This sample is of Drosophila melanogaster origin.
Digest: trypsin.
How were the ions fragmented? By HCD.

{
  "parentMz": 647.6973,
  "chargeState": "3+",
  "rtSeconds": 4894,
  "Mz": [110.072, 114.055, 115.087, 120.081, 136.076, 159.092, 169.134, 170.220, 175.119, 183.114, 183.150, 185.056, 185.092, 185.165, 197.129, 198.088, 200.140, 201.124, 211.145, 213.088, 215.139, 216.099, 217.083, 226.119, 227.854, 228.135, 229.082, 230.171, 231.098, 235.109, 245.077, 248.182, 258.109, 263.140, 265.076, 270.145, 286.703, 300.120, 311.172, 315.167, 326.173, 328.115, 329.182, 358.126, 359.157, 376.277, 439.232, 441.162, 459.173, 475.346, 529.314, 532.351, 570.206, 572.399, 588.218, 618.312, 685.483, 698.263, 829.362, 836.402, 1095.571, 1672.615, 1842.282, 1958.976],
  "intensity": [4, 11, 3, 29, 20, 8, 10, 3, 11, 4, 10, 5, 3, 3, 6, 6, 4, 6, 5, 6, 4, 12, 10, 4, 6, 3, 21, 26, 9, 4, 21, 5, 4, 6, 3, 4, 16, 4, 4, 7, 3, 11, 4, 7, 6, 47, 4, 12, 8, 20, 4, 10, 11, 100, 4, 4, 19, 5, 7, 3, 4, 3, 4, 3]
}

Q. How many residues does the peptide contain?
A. 15 amino acid residues.

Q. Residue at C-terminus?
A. Lysine, i.e. K.

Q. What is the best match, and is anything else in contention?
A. {"(+42.01)-ADETEQLSQVILPVK(+229.16)": 0.99}

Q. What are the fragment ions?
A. 376.277 [y1] | 475.346 [y2] | 572.399 [y3] | 286.703 [y3++] | 685.483 [y4] | 114.055 [b1] | 229.082 [b2] | 358.126 [b3] | 459.173 [b4] | 588.218 [b5] | 829.362 [b7] | 441.162 [b4-H2O] | 570.206 [b5-H2O] | 698.263 [b6-H2O] | 169.134 [internal PV-CO] | 183.114 [internal LS-H2O] | 183.150 [internal LP-CO] | 197.129 [internal PV] | 198.088 [internal SQ-H2O] | 200.140 [internal QV-CO] | 201.124 [internal LS] | 211.145 [internal LP] | 213.088 [internal ET-H2O] | 216.099 [internal SQ] | 217.083 [internal DE-CO] | 228.135 [internal QV] | 231.098 [internal ET] | 245.077 [internal DE] | 258.109 [internal EQ] | 311.172 [internal QLS-H2O] | 315.167 [internal SQV] | 329.182 [internal QLS] | 359.157 [internal TEQ] | 230.171 [intact tag]

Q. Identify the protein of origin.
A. U6 snRNA-associated Sm-like protein LSm3 (LSm3, Q8IGW7), residues 2 to 16.

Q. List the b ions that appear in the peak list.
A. b1, b2, b3, b4, b5 and b7.

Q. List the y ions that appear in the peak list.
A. y1, y2, y3 and y4.